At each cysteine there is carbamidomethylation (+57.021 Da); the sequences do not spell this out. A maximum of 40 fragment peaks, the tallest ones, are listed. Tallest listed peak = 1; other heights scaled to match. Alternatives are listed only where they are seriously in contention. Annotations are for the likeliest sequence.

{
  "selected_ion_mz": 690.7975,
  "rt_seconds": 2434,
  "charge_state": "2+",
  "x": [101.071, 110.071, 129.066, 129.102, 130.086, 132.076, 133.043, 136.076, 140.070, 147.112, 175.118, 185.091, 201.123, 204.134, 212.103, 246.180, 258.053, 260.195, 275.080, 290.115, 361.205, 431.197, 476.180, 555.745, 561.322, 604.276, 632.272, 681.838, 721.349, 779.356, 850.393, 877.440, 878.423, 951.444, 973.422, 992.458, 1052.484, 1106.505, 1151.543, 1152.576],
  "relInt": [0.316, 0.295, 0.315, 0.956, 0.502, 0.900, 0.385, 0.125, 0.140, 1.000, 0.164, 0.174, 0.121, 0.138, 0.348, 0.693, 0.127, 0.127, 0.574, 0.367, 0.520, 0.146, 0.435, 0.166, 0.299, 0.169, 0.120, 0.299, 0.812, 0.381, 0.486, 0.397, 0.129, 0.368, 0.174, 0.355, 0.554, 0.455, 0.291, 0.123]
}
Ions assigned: 147.112 y1, 246.180 y2, 361.205 y3, 561.322 y5, 721.349 y6, 877.440 y8, 992.458 y9, 1106.505 y10, 275.080 b2, 129.102 y1-18, 130.086 y1-17, 258.053 b2-17, 476.180 internal-CTVD, 133.043 imm C(cam)
Leading candidate: NCNDGVCTVDVK
Conf.: very strong, 99%
Mods: only the fixed ones | Chemical formula: C53H89N17O22S2 | Calculated monoisotopic mass: 1379.5810 Da | Precursor mass error: -0.4 ppm | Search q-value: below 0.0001 | Protein: NFKB1 (MEDL_41332, A0A8S3T4T5) | Protein positions: 158-169 | Organism: Mytilus edulis | Observed mass: 1379.580 Da

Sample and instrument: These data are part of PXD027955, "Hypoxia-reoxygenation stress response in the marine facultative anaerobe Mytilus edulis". Material from Mytilus edulis was analysed. Recorded for this sample: material: digestive gland mitochondria; extract: phosphoprotein enrichment; treatment: hypoxia-reoxygenation (10 min anoxia, 15 min reoxygenation). The digesting enzyme was trypsin. MS/MS acquired on Q Exactive.